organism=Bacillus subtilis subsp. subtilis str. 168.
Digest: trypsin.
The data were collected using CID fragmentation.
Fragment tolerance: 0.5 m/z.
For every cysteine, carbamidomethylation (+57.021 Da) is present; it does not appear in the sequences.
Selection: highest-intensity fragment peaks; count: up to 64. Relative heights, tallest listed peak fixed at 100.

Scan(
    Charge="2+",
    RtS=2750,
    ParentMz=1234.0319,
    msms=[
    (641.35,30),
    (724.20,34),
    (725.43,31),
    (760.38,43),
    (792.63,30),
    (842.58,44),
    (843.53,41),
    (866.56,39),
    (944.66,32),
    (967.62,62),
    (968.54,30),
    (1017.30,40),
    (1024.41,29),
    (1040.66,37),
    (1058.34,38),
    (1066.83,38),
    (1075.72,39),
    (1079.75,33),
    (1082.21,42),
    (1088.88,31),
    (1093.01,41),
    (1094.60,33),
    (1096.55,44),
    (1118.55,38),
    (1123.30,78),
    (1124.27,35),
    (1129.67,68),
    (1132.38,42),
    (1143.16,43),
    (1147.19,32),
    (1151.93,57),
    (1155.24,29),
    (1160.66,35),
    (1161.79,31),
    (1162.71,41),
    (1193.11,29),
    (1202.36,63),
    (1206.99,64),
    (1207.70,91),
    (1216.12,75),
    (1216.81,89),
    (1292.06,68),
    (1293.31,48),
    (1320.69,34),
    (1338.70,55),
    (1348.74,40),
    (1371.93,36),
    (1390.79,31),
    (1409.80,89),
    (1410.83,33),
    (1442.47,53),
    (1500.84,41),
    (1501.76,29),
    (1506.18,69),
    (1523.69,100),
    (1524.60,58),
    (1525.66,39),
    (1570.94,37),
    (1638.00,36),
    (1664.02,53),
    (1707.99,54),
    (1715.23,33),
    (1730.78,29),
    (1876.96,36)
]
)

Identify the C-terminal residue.
Glutamate, written E.

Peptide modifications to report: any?
Yes. Reportable: oxidation on M17.

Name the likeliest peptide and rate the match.
ASGADENDALNALEETM(+15.99)KSEGLGE [99%]

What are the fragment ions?
760.38: b8
866.56: y8
944.66: b10
967.62: y9
968.54: y9 iso1
1024.41: y19-H2O++
1096.55: y10
1129.67: b12
1155.24: y22++
1338.70: y12
1409.80: y13
1410.83: y13 iso1
1500.84: b15
1501.76: b15 iso1
1523.69: y14
1524.60: y14 iso1
1707.99: y16
1730.78: b17-H2O
1876.96: b18

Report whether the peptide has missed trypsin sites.
1 missed, following K18.

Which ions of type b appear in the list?
b8, b10, b12, b15 and b18.